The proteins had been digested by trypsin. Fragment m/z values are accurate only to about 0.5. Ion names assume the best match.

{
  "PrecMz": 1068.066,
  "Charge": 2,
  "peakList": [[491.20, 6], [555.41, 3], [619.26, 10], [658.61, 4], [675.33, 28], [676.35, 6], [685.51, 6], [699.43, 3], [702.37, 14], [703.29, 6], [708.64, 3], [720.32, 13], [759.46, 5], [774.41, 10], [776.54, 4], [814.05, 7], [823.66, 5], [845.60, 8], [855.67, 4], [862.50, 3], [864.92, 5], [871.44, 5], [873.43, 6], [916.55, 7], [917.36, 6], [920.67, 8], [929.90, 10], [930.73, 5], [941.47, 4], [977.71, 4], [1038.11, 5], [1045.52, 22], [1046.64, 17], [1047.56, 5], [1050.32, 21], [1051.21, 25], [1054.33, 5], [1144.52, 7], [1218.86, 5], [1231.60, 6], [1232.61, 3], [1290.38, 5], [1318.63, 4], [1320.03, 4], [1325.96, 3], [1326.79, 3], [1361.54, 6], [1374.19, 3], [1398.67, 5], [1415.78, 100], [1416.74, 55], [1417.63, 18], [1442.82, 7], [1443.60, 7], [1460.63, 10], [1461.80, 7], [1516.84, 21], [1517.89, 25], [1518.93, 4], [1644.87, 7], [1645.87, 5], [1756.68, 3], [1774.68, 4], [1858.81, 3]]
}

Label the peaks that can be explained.
y_7 675.33; y_8 +V 774.41; y_9 +A 845.60; y_10 +A 916.55; y_11 +E 1045.52; y_13 +SV 1231.60; y_14 +S 1318.63; y_15 +P 1415.78; y_16 +T 1516.84; y_17 +Q 1644.87; y_18^2 +T 873.43; y_19^2 +L 929.90; b_4 491.20; b_5 +Q 619.26; b_6 +T 720.32; b_13 1361.54; b_14 +V 1460.63; b_15 +G 1517.89; y_15-17 1398.67; b_6-18 702.37; b_14-18 1442.82; b_19-17 1858.81; y_7 isotope 676.35; y_11 isotope 1046.64; y_13 isotope 1232.61; y_15 isotope 1416.74; b_14 isotope 1461.80; b_15 isotope 1518.93; y_17 isotope 1645.87

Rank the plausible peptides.
FELTQTPSSVEAAVGGTVTIK
Confidence: 99%

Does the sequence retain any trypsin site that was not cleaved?
None were missed.

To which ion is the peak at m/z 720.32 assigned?
m/z 720.32 = b_6; the first 6 residues (FELTQT), charge 1+.

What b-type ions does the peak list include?
b4, b5, b6, b13, b14 and b15.